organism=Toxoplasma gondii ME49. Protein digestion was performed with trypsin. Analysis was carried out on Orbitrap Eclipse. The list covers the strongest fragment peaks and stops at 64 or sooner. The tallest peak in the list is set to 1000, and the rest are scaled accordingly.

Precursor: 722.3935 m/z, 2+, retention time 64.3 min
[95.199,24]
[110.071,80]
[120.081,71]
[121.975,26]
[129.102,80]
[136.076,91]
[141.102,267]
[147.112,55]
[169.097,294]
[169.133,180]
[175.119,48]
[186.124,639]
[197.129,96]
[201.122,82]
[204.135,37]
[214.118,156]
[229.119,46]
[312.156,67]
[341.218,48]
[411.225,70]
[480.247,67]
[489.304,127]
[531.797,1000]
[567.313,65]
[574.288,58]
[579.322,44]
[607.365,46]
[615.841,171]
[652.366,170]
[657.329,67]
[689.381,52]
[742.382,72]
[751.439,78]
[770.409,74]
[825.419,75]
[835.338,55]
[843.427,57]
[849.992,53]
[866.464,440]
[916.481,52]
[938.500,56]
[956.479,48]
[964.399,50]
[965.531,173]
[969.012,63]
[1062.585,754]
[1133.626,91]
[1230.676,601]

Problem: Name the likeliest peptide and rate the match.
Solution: NVPAPVDVYTIQK
Confidence in the match: confident

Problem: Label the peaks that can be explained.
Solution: 129.102 [y1-H2O], 136.076 [imm Y], 141.102 [int(PA-CO)], 147.112 [y1], 169.097 [int(PA)], 169.133 [int(VP-CO)], 186.124 [a2], 197.129 [int(VP)], 214.118 [b2], 312.156 [int(PVD)], 411.225 [int(PVDV)], 480.247 [int(PAPVD)], 489.304 [y4], 531.797 [y9++], 567.313 [y10++], 574.288 [int(PVDVY)], 615.841 [y11++], 652.366 [y5], 751.439 [y6], 866.464 [y7], 965.531 [y8], 1062.585 [y9], 1133.626 [y10], 1230.676 [y11]

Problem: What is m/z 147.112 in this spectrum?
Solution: Ion: y1. m/z: 147.112. Corresponds to the last residue (K), charge 1+.

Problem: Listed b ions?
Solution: b2.